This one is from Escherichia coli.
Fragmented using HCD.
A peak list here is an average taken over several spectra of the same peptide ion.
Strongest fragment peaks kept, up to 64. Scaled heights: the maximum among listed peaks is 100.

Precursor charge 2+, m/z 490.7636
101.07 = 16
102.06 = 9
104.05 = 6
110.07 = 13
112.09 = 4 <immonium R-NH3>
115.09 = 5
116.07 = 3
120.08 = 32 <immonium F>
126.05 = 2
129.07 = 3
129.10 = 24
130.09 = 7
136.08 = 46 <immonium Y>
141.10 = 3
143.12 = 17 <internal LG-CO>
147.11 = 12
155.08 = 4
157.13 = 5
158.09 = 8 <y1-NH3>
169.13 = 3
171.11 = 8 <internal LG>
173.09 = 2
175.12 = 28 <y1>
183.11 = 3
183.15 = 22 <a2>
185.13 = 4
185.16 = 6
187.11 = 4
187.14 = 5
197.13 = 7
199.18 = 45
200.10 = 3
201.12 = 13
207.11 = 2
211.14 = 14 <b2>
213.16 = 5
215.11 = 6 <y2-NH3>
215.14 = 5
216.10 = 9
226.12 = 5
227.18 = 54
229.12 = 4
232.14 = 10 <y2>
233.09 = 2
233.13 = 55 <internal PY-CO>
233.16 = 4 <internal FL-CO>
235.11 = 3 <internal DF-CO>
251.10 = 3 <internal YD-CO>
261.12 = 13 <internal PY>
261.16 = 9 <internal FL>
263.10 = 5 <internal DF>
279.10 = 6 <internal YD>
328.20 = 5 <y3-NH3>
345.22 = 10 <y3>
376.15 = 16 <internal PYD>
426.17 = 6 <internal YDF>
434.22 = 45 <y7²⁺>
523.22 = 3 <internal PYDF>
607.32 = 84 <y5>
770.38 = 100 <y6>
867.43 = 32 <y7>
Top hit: LPYDFLGR
ID confidence: almost certain
Modifications: none | Protein: GMP synthase [glutamine-hydrolyzing] (guaA, P04079) | Position in protein: 488-495 | Protein's organism: Escherichia coli